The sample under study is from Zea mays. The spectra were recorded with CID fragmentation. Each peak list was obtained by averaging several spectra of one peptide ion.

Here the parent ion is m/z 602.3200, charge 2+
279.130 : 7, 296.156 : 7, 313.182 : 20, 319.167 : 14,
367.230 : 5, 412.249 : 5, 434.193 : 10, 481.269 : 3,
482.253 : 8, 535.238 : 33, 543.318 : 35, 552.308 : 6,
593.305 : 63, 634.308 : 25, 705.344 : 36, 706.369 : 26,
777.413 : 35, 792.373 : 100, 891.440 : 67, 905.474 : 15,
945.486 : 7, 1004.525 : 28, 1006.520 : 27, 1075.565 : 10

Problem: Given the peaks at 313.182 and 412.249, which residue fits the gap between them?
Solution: The gap amounts to 99.067; the matching residue is valine (V) at residue mass 99.068.

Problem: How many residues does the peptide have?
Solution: 12 residues long.

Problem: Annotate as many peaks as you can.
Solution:
319.167	y3 +GSR
434.193	y4 +N[+0.9840]
535.238	y5 +T
634.308	y6 +V
705.344	y7 +A
792.373	y8 +S
891.440	y9 +V
1004.525	y10 +I
1075.565	y11 +A
313.182	b3 +QAI
412.249	b4 +V
296.156	b3-NH3
481.269	b5-H2O
482.253	b5-NH3
552.308	b6-H2O
593.305	precursor-H2O^2+

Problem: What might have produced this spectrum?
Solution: QAIVSAVTN[+0.9840]GSR
Match probability: 99%
Close rivals: none found

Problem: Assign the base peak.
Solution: At m/z 792.373: y8, corresponding to the last 8 residues (SAVTNGSR), charge 1+.

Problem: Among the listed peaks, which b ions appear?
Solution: b3 and b4.

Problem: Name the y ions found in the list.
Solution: y3, y4, y5, y6, y7, y8, y9, y10 and y11.

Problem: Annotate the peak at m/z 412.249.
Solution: m/z 412.249 represents b4, namely the first 4 residues (QAIV), charge 1+.